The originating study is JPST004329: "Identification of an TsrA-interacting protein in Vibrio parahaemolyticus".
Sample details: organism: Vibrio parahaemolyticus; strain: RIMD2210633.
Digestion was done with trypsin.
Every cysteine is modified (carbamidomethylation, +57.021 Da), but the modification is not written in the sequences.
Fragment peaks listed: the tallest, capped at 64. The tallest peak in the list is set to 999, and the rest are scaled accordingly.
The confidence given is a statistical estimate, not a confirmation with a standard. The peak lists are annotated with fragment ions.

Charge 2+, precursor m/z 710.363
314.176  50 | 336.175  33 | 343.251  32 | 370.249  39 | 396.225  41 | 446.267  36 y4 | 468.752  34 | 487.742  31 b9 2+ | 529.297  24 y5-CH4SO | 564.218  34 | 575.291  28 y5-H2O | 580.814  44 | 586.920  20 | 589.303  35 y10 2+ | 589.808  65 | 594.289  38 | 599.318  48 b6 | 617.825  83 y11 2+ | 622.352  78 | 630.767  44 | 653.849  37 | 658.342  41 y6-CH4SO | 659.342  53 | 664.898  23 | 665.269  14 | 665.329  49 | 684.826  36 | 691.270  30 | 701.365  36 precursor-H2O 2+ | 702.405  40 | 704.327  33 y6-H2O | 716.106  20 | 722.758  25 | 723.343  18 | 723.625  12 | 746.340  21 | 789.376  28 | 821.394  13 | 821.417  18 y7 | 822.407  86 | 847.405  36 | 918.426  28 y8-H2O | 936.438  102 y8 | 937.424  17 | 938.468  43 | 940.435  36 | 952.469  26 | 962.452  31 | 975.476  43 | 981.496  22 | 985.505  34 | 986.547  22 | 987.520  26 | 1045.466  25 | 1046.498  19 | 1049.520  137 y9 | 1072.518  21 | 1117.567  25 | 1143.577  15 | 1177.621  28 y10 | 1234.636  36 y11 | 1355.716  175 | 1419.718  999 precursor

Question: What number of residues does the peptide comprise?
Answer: The peptide has 13 residues.

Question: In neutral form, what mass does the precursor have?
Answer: Applying (m/z − 1.00728) × 2 yields 1418.711 Da.

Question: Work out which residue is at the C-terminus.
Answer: K, that is, lysine.

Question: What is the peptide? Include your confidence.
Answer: NAGKIDVEM[Oxidation]AVEK
Conf.: 99%

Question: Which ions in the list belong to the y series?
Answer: y4, y7, y8, y9, y10 and y11.

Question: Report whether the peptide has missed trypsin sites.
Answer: 1 (after K4).